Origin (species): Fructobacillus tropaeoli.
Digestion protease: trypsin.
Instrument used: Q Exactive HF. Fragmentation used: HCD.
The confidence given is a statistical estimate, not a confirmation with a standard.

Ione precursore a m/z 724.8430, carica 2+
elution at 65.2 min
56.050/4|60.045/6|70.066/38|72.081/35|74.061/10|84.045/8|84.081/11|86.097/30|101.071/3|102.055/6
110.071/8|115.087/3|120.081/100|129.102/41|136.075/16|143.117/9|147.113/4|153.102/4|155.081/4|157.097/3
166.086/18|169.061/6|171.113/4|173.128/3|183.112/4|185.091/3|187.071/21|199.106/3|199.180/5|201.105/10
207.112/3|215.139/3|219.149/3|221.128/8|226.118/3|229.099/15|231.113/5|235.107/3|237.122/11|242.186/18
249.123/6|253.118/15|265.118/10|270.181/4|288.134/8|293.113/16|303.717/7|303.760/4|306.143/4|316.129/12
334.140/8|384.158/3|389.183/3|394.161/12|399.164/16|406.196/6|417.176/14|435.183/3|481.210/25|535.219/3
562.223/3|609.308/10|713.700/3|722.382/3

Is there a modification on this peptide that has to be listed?
The answer is no.

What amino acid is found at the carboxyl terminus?
F = phenylalanine.

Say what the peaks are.
y1 at 166.086, y2 at 253.118, y3 at 384.158, y4 at 481.210, y5 at 609.308, y6 at 722.382, b2 at 187.071, b3 at 334.140, b4 at 435.183, y2-H2O at 235.107, b2-H2O at 169.061, b3-H2O at 316.129, b4-H2O at 417.176, a1 at 102.055, a3 at 306.143, internal PM-CO at 201.105, internal FT-CO at 221.128, internal PM at 229.099, internal FT-H2O at 231.113, internal TY-CO at 237.122, internal LK at 242.186, internal FT at 249.123, internal TY at 265.118, internal YE at 293.113, internal TYE at 394.161, internal YEL at 406.196, imm(S) at 60.045, imm(P) at 70.066, imm(T) at 74.061, imm(E-H2O) at 84.045, imm(K-NH3) at 84.081, imm(L/I) at 86.097, imm(F) at 120.081, imm(Y) at 136.075

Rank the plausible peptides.
EGFTYELKPMSF [0.99]